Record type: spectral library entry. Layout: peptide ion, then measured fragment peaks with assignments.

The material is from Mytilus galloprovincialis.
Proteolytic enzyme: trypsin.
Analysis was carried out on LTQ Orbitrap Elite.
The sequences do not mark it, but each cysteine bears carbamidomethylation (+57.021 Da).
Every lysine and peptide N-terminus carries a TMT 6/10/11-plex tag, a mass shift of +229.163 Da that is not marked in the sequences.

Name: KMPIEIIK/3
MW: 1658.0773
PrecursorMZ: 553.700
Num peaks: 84
110.071 133
114.844 16
120.081 60
120.522 21
131.720 22
132.142 25
141.102 20
150.368 20
160.260 18
167.380 24
170.715 17
175.119 24
183.150 51
186.553 20
187.353 17
198.034 19
217.206 18
218.151 34
223.423 17
226.414 19
229.455 18
230.170 360 cleaved tag
248.181 39
248.952 18
251.248 823
257.255 779
261.269 999
273.811 20
285.739 19
331.359 22
333.075 21
367.394 22
376.276 184 y1+
390.968 25
393.166 22
401.306 30
430.303 40
452.206 25
453.271 19 int(PIEI)
471.231 27 int(MPIE)
478.265 21
489.361 232 y2+
490.577 24
511.230 21
529.331 26 b5++
540.378 22
560.339 33
564.352 37
569.811 34
587.429 76 b1+
602.445 100 y3+
603.732 25
629.992 27
662.458 23
690.473 43 a2+
696.251 27
696.305 25
718.469 26 b2+
731.486 158 y4+
750.783 27
752.487 26
821.148 26
844.570 66 y5+
886.278 26
941.622 231 y6+
950.648 36
987.410 30
1013.614 46
1029.661 54
1038.322 34
1057.648 179 b5+
1072.662 34 y7+
1129.138 31
1149.372 35
1170.739 51 b6+
1343.821 79
1344.836 130
1347.833 43
1350.854 68
1483.104 39
1485.308 36
1490.683 35
1492.116 37
1652.661 37
Confidence: very strong, 99%

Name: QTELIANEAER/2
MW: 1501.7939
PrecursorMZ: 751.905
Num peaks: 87
112.087 13 R-NH3 immonium
116.071 14
158.092 25 y1-NH3+
171.077 12
173.092 16
173.149 20
175.119 200 y1+
175.156 17
183.076 11
186.088 16
201.087 18
203.104 33
203.112 10
221.529 10
226.118 13
230.170 211 cleaved tag
231.097 25
244.092 28
247.196 29
253.241 257
257.255 248
259.261 23
259.274 295
269.125 21
287.135 20 y2-NH3+
298.102 12
304.161 27 y2+
315.130 48 int(ANE)
330.233 101 a1+
341.145 20
344.181 44 int(TEL)
358.172 26 y3-NH3+
358.228 104 b1+
375.197 86 y3+
395.453 11
409.664 11
410.945 10
414.805 10
431.281 19 a2+
444.174 11 int(NEAE)
459.276 51 b2+
469.203 14
503.187 24
532.667 10
539.974 10
544.279 10
549.776 12
560.323 43 a3+
588.318 191 b3+
601.256 28 y5-NH3+
618.284 16 y5+
620.511 13
662.829 12
673.409 20 a4+
689.320 69 y6+
700.400 19
701.403 372 b4+
710.070 15
716.776 14
730.147 11
786.487 18 a5+
802.405 69 y7+
814.487 193 b5+
816.953 10
885.524 101 b6+
915.489 136 y8+
999.567 91 b7+
1039.994 15
1044.530 98 y9+
1095.369 15
1100.608 21 a8+
1128.605 51 b8+
1145.579 255 y10+
1220.081 16
1256.605 19
1273.637 117
1289.901 15
1301.644 43
1304.651 32
1327.650 56
1328.653 174
1330.651 27
1331.654 28
1344.673 170
1345.677 999
1347.680 241
1372.102 17
Confidence: very strong, 99%